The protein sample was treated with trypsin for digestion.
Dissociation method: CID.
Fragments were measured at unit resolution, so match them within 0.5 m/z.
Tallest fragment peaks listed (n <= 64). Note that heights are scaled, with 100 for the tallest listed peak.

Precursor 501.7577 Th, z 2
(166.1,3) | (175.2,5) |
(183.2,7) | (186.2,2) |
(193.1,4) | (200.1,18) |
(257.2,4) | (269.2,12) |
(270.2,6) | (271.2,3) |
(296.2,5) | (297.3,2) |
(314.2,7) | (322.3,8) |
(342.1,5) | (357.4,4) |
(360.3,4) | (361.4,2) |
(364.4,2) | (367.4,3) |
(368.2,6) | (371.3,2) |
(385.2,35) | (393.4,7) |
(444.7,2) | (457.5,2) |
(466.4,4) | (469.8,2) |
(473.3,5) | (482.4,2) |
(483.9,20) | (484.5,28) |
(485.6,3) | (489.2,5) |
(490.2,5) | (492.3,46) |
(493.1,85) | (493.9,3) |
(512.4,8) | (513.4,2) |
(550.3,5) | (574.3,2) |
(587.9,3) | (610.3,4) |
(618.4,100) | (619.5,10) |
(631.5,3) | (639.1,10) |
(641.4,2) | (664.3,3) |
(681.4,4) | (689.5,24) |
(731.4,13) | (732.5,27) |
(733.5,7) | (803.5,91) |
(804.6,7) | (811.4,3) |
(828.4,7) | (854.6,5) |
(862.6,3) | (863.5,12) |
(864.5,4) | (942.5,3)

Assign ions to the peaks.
{"y1 +R": 175.2, "y2 +F": 322.3, "y3 +A": 393.4, "y5 +PQ": 618.4, "y6 +A": 689.5, "y7 +N": 803.5, "b2 +AQ": 200.1, "b3 +N": 314.2, "b4 +A": 385.2, "b5 +P": 482.4, "b6 +Q": 610.3, "b7 +A": 681.4, "b8 +F": 828.4, "b2-NH3": 183.2, "b3-H2O": 296.2, "b4-NH3": 368.2, "b7-NH3": 664.3, "b8-NH3": 811.4, "prec-H2O 2+": 493.1, "y5 isotope": 619.5, "y7 isotope": 804.6}

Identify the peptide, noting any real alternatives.
AQNAPQAFR
Assignment confidence: 99%